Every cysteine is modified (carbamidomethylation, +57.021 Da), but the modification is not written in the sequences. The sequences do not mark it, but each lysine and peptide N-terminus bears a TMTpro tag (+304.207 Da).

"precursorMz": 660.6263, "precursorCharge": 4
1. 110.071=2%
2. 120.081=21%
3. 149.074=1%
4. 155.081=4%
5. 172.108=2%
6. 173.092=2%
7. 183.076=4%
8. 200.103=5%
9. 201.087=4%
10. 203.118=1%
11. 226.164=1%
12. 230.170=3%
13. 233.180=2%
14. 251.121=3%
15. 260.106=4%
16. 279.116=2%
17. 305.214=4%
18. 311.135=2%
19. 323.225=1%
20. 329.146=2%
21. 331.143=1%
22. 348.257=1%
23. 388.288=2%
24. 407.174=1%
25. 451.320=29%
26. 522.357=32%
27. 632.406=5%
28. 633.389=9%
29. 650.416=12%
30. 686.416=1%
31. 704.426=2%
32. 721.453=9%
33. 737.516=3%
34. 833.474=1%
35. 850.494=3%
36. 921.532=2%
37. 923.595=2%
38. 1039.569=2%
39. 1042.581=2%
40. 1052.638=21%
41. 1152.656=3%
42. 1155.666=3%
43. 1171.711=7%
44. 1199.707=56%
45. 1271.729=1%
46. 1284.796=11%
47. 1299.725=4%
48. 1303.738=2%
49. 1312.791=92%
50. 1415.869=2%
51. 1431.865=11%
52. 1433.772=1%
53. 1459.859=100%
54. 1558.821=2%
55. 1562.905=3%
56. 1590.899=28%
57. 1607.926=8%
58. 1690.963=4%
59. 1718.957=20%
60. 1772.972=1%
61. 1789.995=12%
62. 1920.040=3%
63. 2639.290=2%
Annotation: {"451.320": "y1 +K", "226.164": "y1++", "522.357": "y2 +A", "650.416": "y3 +Q", "721.453": "y4 +A", "850.494": "y5 +E", "921.532": "y6 +A", "737.516": "b1 +K", "923.595": "b2 +W", "1052.638": "b3 +E", "1199.707": "b4 +F", "1312.791": "b5 +I", "1459.859": "b6 +F", "1590.899": "b7 +M", "1718.957": "b8 +Q", "1789.995": "b9 +A", "632.406": "y3-H2O", "633.389": "y3-NH3", "704.426": "y4-NH3", "833.474": "y5-NH3", "1772.972": "b9-NH3", "1171.711": "a4", "1284.796": "a5", "1431.865": "a6", "1562.905": "a7", "1690.963": "a8", "172.108": "int(QA-CO)", "173.092": "int(AE-CO)", "183.076": "int(AE-H2O)", "200.103": "int(QA)", "201.087": "int(AE)", "251.121": "int(FM-CO)", "260.106": "int(MQ)", "279.116": "int(FM)", "311.135": "int(QAE-H2O)", "329.146": "int(QAE)", "331.143": "int(MQA)", "407.174": "int(FMQ)", "120.081": "imm F", "305.214": "whole tag"}
Rank 1: KWEFIFMQAEAQAK
How sure: 0.99
Modifications: only the fixed ones
Elemental formula: C105[13C]21H194N22[15N]6O30S
Precursor mass error: -0.1 ppm
Explained intensity: 91%
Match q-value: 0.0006
From protein: Regulator of G-protein signaling 7 (Rgs7, P49803)
Position in protein: 163-176
Taxon: Rattus norvegicus

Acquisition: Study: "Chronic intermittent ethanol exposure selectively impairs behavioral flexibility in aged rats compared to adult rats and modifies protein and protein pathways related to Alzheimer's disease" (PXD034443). Species: Rattus norvegicus. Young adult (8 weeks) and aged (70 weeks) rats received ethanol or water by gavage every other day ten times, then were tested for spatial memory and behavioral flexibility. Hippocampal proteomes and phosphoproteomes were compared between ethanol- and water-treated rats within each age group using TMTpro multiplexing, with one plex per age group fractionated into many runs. The sample: material: hippocampus; time: aged (70 weeks old at start); tmt mix: ethanol gavage and water gavage rats; fraction: 19. The enzyme used for digestion was trypsin. The instrument was Q Exactive HF.